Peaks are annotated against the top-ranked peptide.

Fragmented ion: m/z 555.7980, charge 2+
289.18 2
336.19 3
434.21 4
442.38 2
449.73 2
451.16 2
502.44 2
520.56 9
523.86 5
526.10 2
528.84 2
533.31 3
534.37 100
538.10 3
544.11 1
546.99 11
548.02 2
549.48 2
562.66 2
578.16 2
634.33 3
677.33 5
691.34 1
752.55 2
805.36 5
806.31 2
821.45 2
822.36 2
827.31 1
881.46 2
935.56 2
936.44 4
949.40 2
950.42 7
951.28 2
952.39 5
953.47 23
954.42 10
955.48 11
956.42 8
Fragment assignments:
- y6, 677.33
- b1, 434.21
- b2, 533.31
- b3, 634.33
- b4, 691.34
- b5, 805.36
- b6, 936.44
- y2-NH3, 289.18
- precursor-H2O 2+, 546.99
- b5 isotope, 806.31
Hits:
1. (tmtpro)-EVTGNMR, probable
Monoisotopic mass: 1109.5824 Da; Precursor error: -0.8 ppm; Measured neutral mass: 1109.581 Da; Residues whose order the peaks leave open: none

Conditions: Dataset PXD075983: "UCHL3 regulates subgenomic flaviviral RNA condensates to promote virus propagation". Biological source: Homo sapiens. Digestion enzyme: trypsin. The spectra come from Q Exactive HF, and fragmentation was by CID. Low-resolution MS/MS; allow 0.5 m/z on fragment masses.